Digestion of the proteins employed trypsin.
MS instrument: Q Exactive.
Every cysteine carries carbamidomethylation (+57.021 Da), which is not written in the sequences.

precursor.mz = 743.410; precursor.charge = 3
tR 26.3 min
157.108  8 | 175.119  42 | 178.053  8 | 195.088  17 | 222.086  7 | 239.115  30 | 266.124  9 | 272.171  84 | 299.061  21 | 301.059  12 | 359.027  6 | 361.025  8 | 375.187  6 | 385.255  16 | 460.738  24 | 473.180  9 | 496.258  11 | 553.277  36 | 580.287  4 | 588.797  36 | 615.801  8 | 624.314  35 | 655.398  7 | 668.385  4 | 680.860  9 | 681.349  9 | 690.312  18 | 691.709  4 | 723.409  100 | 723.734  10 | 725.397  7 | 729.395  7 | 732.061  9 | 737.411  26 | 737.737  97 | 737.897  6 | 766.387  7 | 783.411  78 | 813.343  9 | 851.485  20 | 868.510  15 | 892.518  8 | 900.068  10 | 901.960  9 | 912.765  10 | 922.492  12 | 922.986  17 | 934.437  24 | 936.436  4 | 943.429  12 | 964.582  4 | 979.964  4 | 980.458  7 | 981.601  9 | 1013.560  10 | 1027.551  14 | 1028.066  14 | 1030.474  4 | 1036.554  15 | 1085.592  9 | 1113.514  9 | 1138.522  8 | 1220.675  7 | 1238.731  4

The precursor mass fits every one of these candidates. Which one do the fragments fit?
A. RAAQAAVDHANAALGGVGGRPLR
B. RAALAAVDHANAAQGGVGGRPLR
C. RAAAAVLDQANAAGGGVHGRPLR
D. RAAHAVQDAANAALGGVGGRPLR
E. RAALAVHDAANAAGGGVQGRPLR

It is A, RAAQAAVDHANAALGGVGGRPLR.

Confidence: confident
Identified fragments: 157.108: y1-H2O+, 175.119: y1+, 385.255: y3+, 460.738: b9++, 496.258: b10++, 553.277: b11++, 580.287: b12-NH3++, 588.797: b12++, 615.801: b13-NH3++, 624.314: b13++, 655.398: y6+, 668.385: b7+, 680.860: b14++, 723.409: y15++, 737.411: precursor-H2O+++, 737.737: precursor-NH3+++, 766.387: b8-NH3+, 783.411: b8+, 851.485: y9-NH3+, 868.510: y9+, 922.492: b20++, 981.601: y10+, 1027.551: b22++, 1036.554: y22++, 1220.675: y13-NH3+